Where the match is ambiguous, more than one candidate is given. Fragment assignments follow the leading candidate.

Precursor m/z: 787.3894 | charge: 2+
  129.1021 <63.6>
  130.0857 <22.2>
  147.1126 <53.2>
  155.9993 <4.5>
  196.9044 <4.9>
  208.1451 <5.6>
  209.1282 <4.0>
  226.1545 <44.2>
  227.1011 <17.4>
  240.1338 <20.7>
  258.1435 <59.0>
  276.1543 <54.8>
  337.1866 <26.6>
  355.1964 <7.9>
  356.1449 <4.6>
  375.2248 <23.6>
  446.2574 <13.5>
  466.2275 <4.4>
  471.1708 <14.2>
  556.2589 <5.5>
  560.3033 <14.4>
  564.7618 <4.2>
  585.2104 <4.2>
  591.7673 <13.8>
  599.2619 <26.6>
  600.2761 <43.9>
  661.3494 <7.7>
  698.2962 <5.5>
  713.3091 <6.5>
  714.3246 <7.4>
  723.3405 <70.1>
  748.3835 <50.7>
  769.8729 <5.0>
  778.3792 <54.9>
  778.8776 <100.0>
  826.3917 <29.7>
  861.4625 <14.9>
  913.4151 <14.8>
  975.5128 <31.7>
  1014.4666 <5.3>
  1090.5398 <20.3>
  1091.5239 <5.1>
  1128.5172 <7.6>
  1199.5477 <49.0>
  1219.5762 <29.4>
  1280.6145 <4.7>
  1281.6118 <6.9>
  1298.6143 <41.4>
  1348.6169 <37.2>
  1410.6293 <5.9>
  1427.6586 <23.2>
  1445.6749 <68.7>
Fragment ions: 778.88 precursor-NH3^2, 723.34 y13^2, 1445.67 y13, 129.10 y1-H2O, 258.14 y2-H2O, 778.38 precursor-H2O^2, 276.15 y2, 147.11 y1, 748.38 y7, 1199.55 b11, 226.15 b2, 600.28 b11^2, 1298.61 b12, 1348.62 y12, 975.51 y9, 826.39 b7, 1219.58 y11, 337.19 b3-H2O, 599.26 b5, 375.22 y3, 1427.66 b13, 130.09 y1-NH3, 1090.54 y10, 227.10 PE internal, 861.46 y8, 913.42 b8, 560.30 y5, 471.17 PEED internal, 591.77 b11-NH3^2, 446.26 y4, 355.20 b3, 661.35 y6, 1128.52 b10, 714.32 b13^2, 1281.61 b12-NH3, 713.31 b6, 1410.63 b13-NH3, 208.15 b2-H2O, 698.30 PEEDNI internal, 1014.47 b9, 1280.61 b12-H2O, 356.14 PEE internal, 466.23 b4-H2O, 585.21 PEEDN internal, 564.76 b10^2, 209.13 b2-NH3
Possible peptides:
#1 KPEEDNISTNAVEK [0.99]
Chemical formula: C65H108N18O27; Monoisotopic mass: 1572.7631 Da; Error: +0.7 ppm; Intensity explained: 96%; Bond coverage: 13 of 13; Precursor neutral mass: 1572.764 Da; Order taken from the database: none

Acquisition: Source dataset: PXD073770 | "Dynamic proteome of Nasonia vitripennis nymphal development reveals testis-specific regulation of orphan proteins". Source organism: Nasonia vitripennis. Digestion enzyme: trypsin. Recorded on Q Exactive HF.